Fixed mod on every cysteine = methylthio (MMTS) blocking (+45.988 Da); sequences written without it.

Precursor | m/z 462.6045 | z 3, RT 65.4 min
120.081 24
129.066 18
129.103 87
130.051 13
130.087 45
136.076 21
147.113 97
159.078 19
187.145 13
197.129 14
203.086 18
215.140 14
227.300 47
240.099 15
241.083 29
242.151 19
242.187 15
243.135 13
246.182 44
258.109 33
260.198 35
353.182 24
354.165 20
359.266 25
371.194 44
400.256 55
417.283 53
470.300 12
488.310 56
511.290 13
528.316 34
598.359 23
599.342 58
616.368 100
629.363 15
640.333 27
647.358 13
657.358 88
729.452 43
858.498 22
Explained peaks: 129.103 is y1-H2O+; 130.087 is y1-NH3+; 147.113 is y1+; 159.078 is int(SA); 215.140 is int(EL-CO); 240.099 is int(QE-H2O); 242.151 is int(LQ); 242.187 is b2+; 243.135 is int(EL); 246.182 is y2+; 258.109 is int(QE); 353.182 is int(QEL-H2O); 359.266 is y3+; 371.194 is int(QEL); 400.256 is b4+; 470.300 is y4-H2O+; 488.310 is y4+; 511.290 is b5-NH3+; 528.316 is b5+; 598.359 is y5-H2O+; 599.342 is y5-NH3+; 616.368 is y5+; 629.363 is y11++; 640.333 is b6-NH3+; 657.358 is b6+; 729.452 is y6+; 858.498 is y7+
Best candidate: KLSAQELQELVK
Estimated confidence: 99%
Alternatives: none found
PTMs: none | Molecular formula: C61H108N16O20 | Calculated mass: 1384.7926 Da | Intensity explained: 77% | Cleavages seen: 10 of 11 | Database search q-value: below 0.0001

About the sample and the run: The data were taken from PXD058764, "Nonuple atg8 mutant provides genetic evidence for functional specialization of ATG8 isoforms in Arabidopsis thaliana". The sample under study is from Arabidopsis thaliana. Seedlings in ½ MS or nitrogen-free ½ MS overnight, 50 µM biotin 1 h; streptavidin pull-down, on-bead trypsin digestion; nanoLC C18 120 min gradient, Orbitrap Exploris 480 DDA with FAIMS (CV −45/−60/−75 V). Proteins were digested with trypsin. Peptides were fragmented with HCD and the spectra were recorded on Orbitrap Exploris 480.